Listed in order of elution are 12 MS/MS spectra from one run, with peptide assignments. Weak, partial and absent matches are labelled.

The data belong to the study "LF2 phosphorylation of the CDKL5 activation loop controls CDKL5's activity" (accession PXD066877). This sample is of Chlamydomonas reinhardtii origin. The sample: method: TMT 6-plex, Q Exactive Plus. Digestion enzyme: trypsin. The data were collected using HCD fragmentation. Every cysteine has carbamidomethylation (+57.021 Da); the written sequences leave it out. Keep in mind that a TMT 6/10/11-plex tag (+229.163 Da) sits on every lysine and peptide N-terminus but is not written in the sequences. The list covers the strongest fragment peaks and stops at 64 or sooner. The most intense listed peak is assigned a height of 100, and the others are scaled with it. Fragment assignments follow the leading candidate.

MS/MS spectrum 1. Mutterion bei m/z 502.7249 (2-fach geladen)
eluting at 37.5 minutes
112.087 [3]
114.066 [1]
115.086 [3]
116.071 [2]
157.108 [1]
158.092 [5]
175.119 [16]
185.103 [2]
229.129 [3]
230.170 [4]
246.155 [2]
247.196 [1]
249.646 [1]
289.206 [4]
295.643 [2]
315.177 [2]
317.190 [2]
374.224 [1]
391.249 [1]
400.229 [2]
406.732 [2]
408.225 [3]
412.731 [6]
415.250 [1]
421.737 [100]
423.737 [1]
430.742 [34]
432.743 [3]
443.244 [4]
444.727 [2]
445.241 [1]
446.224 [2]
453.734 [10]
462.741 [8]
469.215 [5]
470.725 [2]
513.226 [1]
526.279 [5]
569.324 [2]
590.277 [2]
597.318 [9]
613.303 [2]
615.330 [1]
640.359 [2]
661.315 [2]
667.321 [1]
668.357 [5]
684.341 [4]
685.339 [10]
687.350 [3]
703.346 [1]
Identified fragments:
* 175.119 = y1
* 246.155 = y2
* 317.190 = y3
* 374.224 = b2
* 157.108 = y1-H2O
* 158.092 = y1-NH3
* 229.129 = y2-NH3
* 400.229 = y4-CH4SO
* 295.643 = y6-H3PO4²⁺
* 443.244 = b3-H3PO4
* 590.277 = b4-H3PO4
* 661.315 = b5-H3PO4
* 289.206 = a1
* 513.226 = a3
* 453.734 = precursor-H3PO4²⁺
* 470.725 = precursor-CH4SO²⁺
* 112.087 = imm R-NH3
* 230.170 = tag ion
Putative peptide: SGS[Phospho]M[Oxidation]AAR
Estimated confidence: favoured, 75%
Could also be: S[Phospho]GSM[Oxidation]AAR (outside chance, 25%)
Source protein: Uncharacterized protein (CHLRE_01g029800v5, A0A2K3E6P4); Position in protein: 296-302

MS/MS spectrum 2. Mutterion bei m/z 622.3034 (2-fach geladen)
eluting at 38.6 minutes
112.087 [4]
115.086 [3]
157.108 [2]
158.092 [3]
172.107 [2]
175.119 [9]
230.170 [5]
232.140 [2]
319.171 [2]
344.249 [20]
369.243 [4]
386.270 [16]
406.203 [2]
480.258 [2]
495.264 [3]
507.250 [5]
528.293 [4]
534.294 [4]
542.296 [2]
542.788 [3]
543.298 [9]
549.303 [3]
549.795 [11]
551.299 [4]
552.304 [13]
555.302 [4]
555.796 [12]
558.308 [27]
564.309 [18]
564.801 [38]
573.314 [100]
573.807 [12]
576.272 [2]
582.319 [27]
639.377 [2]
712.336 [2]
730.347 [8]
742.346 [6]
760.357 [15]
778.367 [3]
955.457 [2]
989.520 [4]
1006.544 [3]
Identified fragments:
* 175.119 = y1
* 232.140 = y2
* 319.171 = y3
* 406.203 = y4
* 507.250 = y5
* 386.270 = b1
* 157.108 = y1-H2O
* 158.092 = y1-NH3
* 576.272 = y6-H3PO4
* 760.357 = y8-H3PO4
* 639.377 = b4-H3PO4
* 573.314 = precursor-H3PO4²⁺
* 112.087 = imm R-NH3
* 230.170 = tag ion
Putative peptide: RPSS[Phospho]TSSGR
Estimated confidence: favoured, 80%
Could also be: RPS[Phospho]STSSGR (outside chance, 15%)
Source protein: Uncharacterized protein (CHLRE_16g656200v5, A0A2K3CT72); Position in protein: 913-921

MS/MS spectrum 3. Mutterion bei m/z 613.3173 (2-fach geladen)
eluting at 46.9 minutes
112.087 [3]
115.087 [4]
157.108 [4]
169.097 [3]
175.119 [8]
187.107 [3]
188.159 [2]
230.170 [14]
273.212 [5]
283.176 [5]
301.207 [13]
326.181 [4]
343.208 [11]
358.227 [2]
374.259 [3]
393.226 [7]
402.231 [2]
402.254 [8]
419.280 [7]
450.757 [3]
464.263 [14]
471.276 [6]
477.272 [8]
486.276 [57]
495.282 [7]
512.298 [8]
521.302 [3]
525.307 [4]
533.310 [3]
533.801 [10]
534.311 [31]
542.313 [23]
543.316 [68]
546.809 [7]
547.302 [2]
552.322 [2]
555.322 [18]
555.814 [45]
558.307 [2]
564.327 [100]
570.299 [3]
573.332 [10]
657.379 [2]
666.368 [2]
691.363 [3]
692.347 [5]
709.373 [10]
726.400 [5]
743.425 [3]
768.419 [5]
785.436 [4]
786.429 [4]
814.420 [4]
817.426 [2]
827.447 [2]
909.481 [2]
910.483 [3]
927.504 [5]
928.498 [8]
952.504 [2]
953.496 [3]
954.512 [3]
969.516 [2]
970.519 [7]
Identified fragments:
* 175.119 = y1
* 343.208 = y3
* 657.379 = y6
* 301.207 = b1
* 402.254 = b2
* 157.108 = y1-H2O
* 326.181 = y3-NH3
* 726.400 = y7-H3PO4
* 827.447 = y8-H3PO4
* 471.276 = b3-H3PO4
* 558.307 = b4-H3PO4
* 393.226 = b6-H3PO4²⁺
* 477.272 = b8-H3PO4²⁺
* 273.212 = a1
* 374.259 = a2
* 564.327 = precursor-H3PO4²⁺
* 112.087 = imm R-NH3
* 230.170 = tag ion
Putative peptide: ATS[Phospho]SARPAR
Estimated confidence: probable, 85%
Could also be: ATSS[Phospho]ARPAR (outside chance, 10%)
Formula: C44[13C]4H86N16[15N]O18P; Calculated mass: 1224.6179 Da; Error: +1.8 ppm; Bonds covered: 5 of 8; Source protein: Uncharacterized protein (CHLRE_12g484900v5, A0A2K3D1R4); Position in protein: 226-234; Stretches of unproven order: S4-R6, P7-A8

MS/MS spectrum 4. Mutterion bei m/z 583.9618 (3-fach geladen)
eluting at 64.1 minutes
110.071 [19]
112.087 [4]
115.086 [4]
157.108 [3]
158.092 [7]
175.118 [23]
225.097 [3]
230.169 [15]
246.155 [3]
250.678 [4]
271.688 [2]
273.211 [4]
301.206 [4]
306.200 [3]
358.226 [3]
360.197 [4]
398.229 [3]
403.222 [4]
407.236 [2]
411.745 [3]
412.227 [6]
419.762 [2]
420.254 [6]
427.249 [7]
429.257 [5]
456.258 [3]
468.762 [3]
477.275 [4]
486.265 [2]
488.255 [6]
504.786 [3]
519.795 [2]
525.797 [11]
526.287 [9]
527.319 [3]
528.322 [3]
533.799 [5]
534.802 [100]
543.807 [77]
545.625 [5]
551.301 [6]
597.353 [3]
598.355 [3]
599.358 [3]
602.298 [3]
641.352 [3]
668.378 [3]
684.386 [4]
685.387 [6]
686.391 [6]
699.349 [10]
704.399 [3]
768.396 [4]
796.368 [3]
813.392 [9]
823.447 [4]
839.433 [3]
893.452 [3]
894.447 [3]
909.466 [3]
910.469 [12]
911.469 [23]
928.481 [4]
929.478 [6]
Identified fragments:
* 175.118 = y1
* 360.197 = y4
* 488.255 = y6
* 602.298 = y7
* 699.349 = y8
* 813.392 = y9
* 271.688 = b2²⁺
* 157.108 = y1-H2O
* 158.092 = y1-NH3
* 796.368 = y9-NH3
* 306.200 = b3-H3PO4²⁺
* 420.254 = b5-H3PO4²⁺
* 477.275 = b6-H3PO4²⁺
* 525.797 = b7-H3PO4²⁺
* 551.301 = precursor-H3PO4³⁺
* 112.087 = imm R-NH3
* 230.169 = tag ion
Putative peptide: RRS[Phospho]LDNPNGAAGGR
Estimated confidence: secure, 99%
Formula: C64[13C]4H118N26[15N]O25P; Calculated mass: 1748.8634 Da; Error: +0.1 ppm; Bonds covered: 7 of 13; Source protein: Mitogen-activated protein kinase (CHLRE_13g607300v5, A0A2K3D1L5); Position in protein: 401-414; Stretches of unproven order: R1-R2, S3-D5, G9-A10, A11-G13

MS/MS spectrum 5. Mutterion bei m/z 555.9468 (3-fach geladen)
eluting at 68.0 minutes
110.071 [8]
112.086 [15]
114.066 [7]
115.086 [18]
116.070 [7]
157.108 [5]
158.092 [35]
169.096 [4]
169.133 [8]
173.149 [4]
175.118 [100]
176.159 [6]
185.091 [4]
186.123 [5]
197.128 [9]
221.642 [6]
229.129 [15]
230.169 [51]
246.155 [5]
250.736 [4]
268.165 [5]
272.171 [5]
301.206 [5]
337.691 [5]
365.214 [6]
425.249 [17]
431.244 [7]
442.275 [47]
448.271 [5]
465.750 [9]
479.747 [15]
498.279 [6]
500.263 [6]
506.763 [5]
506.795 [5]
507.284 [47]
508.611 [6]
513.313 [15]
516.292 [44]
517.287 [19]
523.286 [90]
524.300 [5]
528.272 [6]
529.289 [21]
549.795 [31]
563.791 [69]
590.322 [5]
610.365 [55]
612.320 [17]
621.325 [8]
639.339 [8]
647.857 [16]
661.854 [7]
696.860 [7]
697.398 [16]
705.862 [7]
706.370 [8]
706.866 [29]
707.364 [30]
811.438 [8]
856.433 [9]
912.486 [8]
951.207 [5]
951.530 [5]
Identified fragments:
* 175.118 = y1
* 246.155 = y2
* 442.275 = y4
* 221.642 = y4²⁺
* 513.313 = y5
* 610.365 = y6
* 697.398 = y7
* 811.438 = y8
* 912.486 = y9
* 431.244 = b2
* 157.108 = y1-H2O
* 158.092 = y1-NH3
* 229.129 = y2-NH3
* 425.249 = y4-NH3
* 500.263 = b3-H3PO4
* 479.747 = b7-H3PO4²⁺
* 528.272 = b8-H3PO4²⁺
* 563.791 = b9-H3PO4²⁺
* 612.320 = b10-H3PO4²⁺
* 661.854 = b11-H3PO4²⁺
* 523.286 = precursor-H3PO4³⁺
* 169.096 = PA internal
* 169.133 = PV-CO internal
* 185.091 = SP internal
* 197.128 = PV internal
* 268.165 = APV internal
* 365.214 = PAPV internal
* 112.086 = imm R-NH3
* 230.169 = tag ion
Putative peptide: SNS[Phospho]RTNSPAPVAR
Estimated confidence: favoured, 65%
Could also be: S[Phospho]NSRTNSPAPVAR (outside chance, 15%); SNSRT[Phospho]NSPAPVAR (outside chance, 15%)
Source protein: Uncharacterized protein (CHLRE_09g399701v5, A0A2K3DEX7); Position in protein: 287-299

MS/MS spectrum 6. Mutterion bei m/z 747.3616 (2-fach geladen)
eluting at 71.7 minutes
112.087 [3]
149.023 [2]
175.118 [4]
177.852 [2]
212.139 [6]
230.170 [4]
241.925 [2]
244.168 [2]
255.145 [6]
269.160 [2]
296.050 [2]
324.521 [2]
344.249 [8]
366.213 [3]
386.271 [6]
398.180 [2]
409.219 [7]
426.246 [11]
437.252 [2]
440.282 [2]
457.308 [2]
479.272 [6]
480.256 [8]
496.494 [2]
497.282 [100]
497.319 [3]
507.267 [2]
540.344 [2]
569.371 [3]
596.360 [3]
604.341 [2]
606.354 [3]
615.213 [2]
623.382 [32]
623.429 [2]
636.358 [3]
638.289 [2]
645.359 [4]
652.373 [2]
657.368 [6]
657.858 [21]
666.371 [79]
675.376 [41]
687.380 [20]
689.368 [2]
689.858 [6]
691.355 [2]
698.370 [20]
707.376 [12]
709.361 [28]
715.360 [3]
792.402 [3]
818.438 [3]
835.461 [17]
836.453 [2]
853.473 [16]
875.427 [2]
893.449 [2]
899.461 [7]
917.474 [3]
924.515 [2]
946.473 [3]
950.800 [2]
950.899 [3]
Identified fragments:
* 175.118 = y1
* 426.246 = y4
* 497.282 = y5
* 709.361 = y7
* 386.271 = b1
* 457.308 = b2
* 604.341 = b3
* 255.145 = y2-NH3
* 409.219 = y4-NH3
* 480.256 = y5-NH3
* 691.355 = y7-H2O
* 792.402 = y8-H3PO4
* 440.282 = b2-NH3
* 540.344 = b3-CH4SO
* 687.380 = b4-H3PO4
* 899.461 = b6-H3PO4
* 698.370 = precursor-H3PO4²⁺
* 715.360 = precursor-CH4SO²⁺
* 112.087 = imm R-NH3
* 230.170 = tag ion
Putative peptide: RAM[Oxidation]T[Phospho]PDAPGPR
Estimated confidence: secure, 99%
Formula: C56[13C]4H102N18[15N]O21PS; Calculated mass: 1492.7061 Da; Error: +1.7 ppm; Bonds covered: 7 of 10; Source protein: TOG domain-containing protein (CHLRE_10g444400v5, A0A2K3DAQ4); Position in protein: 42-52; Stretches of unproven order: P5-D6, P8-P10

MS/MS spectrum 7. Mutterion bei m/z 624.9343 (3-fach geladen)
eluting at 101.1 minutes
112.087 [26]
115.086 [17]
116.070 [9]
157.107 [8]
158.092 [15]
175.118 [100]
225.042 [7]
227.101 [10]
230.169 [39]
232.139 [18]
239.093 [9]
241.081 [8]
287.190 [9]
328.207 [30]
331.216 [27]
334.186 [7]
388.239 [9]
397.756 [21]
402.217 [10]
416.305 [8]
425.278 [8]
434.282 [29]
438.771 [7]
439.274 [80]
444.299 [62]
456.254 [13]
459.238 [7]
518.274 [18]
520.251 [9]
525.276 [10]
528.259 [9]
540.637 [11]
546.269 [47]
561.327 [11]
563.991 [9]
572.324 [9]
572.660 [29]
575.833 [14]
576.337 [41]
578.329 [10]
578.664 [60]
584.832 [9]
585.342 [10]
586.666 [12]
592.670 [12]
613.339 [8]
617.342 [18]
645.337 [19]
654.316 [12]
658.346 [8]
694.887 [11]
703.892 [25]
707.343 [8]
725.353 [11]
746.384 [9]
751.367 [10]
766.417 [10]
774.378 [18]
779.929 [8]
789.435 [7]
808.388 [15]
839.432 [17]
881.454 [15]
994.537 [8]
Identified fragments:
* 175.118 = y1
* 520.251 = y4
* 287.190 = b1
* 402.217 = b2
* 459.238 = b3
* 546.269 = b4
* 645.337 = b5
* 774.378 = b6
* 157.107 = y1-H2O
* 158.092 = y1-NH3
* 456.254 = y4-CH4SO
* 528.259 = b4-H2O
* 518.274 = a4
* 617.342 = a5
* 746.384 = a6
* 112.087 = imm R-NH3
* 230.169 = tag ion
Putative peptide: GDGSVEEGPES[Phospho]PTM[Oxidation]R
Estimated confidence: secure, 98%
Formula: C69[13C]4H119N19[15N]O33PS; Calculated mass: 1871.7811 Da; Error: -0.0 ppm; Bonds covered: 8 of 14; Source protein: Uncharacterized protein (CHLRE_10g439750v5, A0A2K3DAE9); Position in protein: 549-563; Stretches of unproven order: E7-S11, P12-M14

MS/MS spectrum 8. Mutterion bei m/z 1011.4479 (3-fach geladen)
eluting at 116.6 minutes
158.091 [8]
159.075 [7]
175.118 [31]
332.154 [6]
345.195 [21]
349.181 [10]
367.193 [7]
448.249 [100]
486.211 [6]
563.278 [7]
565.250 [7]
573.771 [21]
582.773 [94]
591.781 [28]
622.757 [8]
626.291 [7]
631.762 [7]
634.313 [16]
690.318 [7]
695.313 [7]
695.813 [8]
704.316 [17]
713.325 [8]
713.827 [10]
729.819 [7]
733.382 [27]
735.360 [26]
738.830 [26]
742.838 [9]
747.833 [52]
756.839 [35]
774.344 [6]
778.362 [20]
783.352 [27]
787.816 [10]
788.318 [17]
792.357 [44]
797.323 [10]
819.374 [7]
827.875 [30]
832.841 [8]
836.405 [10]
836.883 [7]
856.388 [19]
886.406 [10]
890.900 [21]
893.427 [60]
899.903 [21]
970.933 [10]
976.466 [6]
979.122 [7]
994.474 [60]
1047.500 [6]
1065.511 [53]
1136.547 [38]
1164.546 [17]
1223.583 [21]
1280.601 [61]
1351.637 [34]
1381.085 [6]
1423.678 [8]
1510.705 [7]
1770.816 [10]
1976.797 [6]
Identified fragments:
* 175.118 = y1
* 349.181 = y3
* 448.249 = y4
* 563.278 = y5
* 634.313 = y6
* 735.360 = y7
* 836.405 = y8
* 893.427 = y9
* 994.474 = y10
* 1065.511 = y11
* 1136.547 = y12
* 1223.583 = y13
* 1280.601 = y14
* 1351.637 = y15
* 1770.816 = y20
* 345.195 = b1
* 631.762 = b9²⁺
* 158.091 = y1-NH3
* 332.154 = y3-NH3
* 819.374 = y8-NH3
* 976.466 = y10-H2O
* 1047.500 = y11-H2O
* 733.382 = b4-H3PO4
* 367.193 = b4-H3PO4²⁺
* 486.211 = b6-H2O²⁺
* 565.250 = b8-H2O²⁺
* 1164.546 = b9-H3PO4
* 582.773 = b9-H3PO4²⁺
* 622.757 = b9-H2O²⁺
* 626.291 = b10-H3PO4²⁺
* 713.325 = b12-H3PO4²⁺
* 756.839 = b13-H3PO4²⁺
* 792.357 = b14-H3PO4²⁺
* 827.875 = b15-H3PO4²⁺
* 856.388 = b16-H3PO4²⁺
* 899.903 = b17-H3PO4²⁺
* 970.933 = b19-H3PO4²⁺
* 159.075 = GT internal
* 713.827 = b12-H3PO4²⁺ iso1
Putative peptide: DRYS[Phospho]GTGTDSSSSAAGSAATGTTADVSSR
Estimated confidence: probable, 85%
Could also be: DRYSGT[Phospho]GTDSSSSAAGSAATGTTADVSSR (outside chance, 5%)
Formula: C113[13C]4H192N36[15N]O55P; Calculated mass: 3031.3207 Da; Error: +0.4 ppm; Bonds covered: 16 of 28; Source protein: Protein kinase domain-containing protein (CHLRE_09g402478v5, A0A2K3DF38); Position in protein: 431-459; Stretches of unproven order: R2-D9, S10-A14

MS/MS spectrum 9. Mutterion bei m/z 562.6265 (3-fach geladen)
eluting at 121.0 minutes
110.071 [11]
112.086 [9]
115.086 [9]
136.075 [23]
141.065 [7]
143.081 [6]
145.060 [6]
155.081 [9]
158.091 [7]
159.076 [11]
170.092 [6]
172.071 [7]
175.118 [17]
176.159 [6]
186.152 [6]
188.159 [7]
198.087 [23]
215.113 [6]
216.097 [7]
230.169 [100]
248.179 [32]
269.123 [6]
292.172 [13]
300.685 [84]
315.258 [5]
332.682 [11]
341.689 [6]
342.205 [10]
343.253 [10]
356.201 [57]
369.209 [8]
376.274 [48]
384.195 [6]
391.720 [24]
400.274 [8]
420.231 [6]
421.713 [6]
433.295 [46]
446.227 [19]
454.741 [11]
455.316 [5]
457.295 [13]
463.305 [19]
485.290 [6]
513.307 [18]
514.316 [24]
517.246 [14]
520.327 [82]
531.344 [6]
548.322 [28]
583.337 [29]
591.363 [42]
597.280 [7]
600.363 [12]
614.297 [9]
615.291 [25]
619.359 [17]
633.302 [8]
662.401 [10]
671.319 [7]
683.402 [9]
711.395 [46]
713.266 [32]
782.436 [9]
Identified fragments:
* 376.274 = y1
* 463.305 = y2
* 520.327 = y3
* 591.363 = y4
* 662.401 = y5
* 615.291 = y11²⁺
* 343.253 = b1
* 400.274 = b2
* 457.295 = b3
* 514.316 = b4
* 583.337 = b5-H3PO4
* 711.395 = b6-H3PO4
* 782.436 = b7-H3PO4
* 315.258 = a1
* 172.071 = GGG internal
* 198.087 = AGS-H2O internal
* 216.097 = AGS internal
* 230.169 = tag ion
Putative peptide: IGGGS[Phospho]QAGSAAGSK
Estimated confidence: secure, 99%
Formula: C61[13C]8H119N18[15N]2O26P; Calculated mass: 1684.8551 Da; Error: +1.5 ppm; Bonds covered: 9 of 13; Source protein: Cyclic nucleotide-binding domain-containing protein (CHLRE_07g354650v5, A0A2K3DLJ1); Position in protein: 1111-1124; Stretches of unproven order: S5-S9

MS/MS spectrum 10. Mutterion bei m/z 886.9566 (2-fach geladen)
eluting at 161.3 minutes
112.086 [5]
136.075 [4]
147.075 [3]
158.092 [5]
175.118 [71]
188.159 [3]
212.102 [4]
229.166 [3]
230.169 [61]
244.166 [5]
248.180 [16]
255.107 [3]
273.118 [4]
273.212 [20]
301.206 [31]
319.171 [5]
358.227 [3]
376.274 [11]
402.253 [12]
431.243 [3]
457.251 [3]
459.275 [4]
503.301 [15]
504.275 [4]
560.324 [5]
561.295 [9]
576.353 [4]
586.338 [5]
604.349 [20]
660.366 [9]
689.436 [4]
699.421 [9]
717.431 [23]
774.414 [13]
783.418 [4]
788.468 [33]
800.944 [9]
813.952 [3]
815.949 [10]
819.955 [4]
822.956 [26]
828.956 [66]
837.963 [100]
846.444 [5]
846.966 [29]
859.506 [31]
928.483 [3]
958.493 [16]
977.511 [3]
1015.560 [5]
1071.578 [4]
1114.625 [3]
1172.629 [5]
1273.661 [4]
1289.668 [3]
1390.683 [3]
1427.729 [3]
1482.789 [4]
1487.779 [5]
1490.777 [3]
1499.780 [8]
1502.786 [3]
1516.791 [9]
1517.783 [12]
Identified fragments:
* 175.118 = y1
* 504.275 = y4
* 561.295 = y5
* 660.366 = y6
* 301.206 = b1
* 402.253 = b2
* 503.301 = b3
* 604.349 = b4
* 717.431 = b5
* 788.468 = b6
* 859.506 = b7
* 158.092 = y1-NH3
* 273.118 = y2-NH3
* 958.493 = y10-H3PO4
* 1071.578 = y11-H3PO4
* 1172.629 = y12-H3PO4
* 1273.661 = y13-H3PO4
* 586.338 = b4-H2O
* 699.421 = b5-H2O
* 1015.560 = b9-H3PO4
* 1114.625 = b10-H3PO4
* 273.212 = a1
* 576.353 = a4
* 689.436 = a5
* 837.963 = precursor-H3PO4²⁺
* 112.086 = imm R-NH3
* 230.169 = tag ion
Putative peptide: ATTTLAASS[Phospho]VGTLDR
Estimated confidence: favoured, 70%
Could also be: ATTTLAAS[Phospho]SVGTLDR (outside chance, 30%)
Source protein: Cilia- and flagella-associated protein 100 (FAP100, A8I4E9); Position in protein: 94-108

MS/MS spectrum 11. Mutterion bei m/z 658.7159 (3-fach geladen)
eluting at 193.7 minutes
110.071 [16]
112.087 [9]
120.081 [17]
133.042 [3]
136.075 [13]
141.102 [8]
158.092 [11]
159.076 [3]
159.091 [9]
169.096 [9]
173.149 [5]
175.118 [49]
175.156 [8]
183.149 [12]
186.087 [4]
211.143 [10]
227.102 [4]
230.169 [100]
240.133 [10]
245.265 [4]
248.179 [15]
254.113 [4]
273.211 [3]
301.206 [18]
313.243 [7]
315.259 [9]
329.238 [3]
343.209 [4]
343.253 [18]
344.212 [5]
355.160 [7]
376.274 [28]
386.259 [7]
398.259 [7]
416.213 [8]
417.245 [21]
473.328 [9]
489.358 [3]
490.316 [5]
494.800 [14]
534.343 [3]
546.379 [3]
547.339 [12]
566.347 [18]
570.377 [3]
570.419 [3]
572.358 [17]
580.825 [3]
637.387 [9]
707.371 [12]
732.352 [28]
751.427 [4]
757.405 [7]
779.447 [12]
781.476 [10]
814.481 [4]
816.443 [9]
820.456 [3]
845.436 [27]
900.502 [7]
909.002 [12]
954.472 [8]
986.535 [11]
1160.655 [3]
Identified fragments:
* 175.118 = y1
* 417.245 = y3
* 494.800 = y6²⁺
* 1160.655 = y8
* 580.825 = y8²⁺
* 816.443 = y12²⁺
* 343.253 = b1
* 572.358 = b3
* 814.481 = b5
* 986.535 = b7
* 779.447 = b10²⁺
* 900.502 = b12²⁺
* 158.092 = y1-NH3
* 757.405 = y11-NH3²⁺
* 315.259 = a1
* 112.087 = imm R-NH3
* 230.169 = tag ion
Putative peptide: ITQLEGDVKDLER
Estimated confidence: probable, 95%
Formula: C80[13C]8H150N20[15N]2O28; Calculated mass: 1973.1199 Da; Error: +3.0 ppm; Bonds covered: 6 of 12; Stretches of unproven order: T2-Q3, L4-E5, G6-D7, V8-D10, L11-E12

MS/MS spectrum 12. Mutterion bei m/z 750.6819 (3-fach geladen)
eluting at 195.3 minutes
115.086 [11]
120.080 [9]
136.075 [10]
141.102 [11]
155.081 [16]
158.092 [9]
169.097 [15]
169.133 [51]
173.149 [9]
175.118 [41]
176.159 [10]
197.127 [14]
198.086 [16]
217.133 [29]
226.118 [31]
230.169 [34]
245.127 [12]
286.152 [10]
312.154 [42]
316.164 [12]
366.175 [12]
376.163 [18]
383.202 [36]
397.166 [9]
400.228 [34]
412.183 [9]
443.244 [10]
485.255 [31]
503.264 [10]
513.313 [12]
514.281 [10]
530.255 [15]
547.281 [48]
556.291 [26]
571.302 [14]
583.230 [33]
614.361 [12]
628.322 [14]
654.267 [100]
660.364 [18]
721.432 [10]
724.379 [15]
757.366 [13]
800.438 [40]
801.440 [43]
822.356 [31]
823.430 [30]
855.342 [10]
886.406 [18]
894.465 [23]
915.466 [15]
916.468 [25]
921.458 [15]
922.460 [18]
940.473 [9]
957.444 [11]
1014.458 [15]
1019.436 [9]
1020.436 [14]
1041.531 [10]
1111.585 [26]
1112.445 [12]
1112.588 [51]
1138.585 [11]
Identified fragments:
* 175.118 = y1
* 547.281 = y5
* 660.364 = y6
* 823.430 = y7
* 894.465 = y8
* 1041.531 = y9
* 1138.585 = y10
* 397.166 = b1
* 855.342 = b7
* 1112.445 = b10
* 158.092 = y1-NH3
* 530.255 = y5-NH3
* 443.244 = b3-H3PO4
* 514.281 = b4-H3PO4
* 571.302 = b5-H3PO4
* 628.322 = b6-H3PO4
* 757.366 = b7-H3PO4
* 886.406 = b8-H3PO4
* 957.444 = b9-H3PO4
* 1014.458 = b10-H3PO4
* 226.118 = AGP internal
* 316.164 = PFA internal
* 120.080 = imm F
* 136.075 = imm Y
* 230.169 = tag ion
Putative peptide: S[Phospho]GSAGGEEAGPFAYLPSSTR
Estimated confidence: favoured, 70%
Could also be: SGS[Phospho]AGGEEAGPFAYLPSSTR (outside chance, 25%)
Source protein: Uncharacterized protein (CHLRE_01g018750v5, A0A2K3E5X0); Position in protein: 1648-1667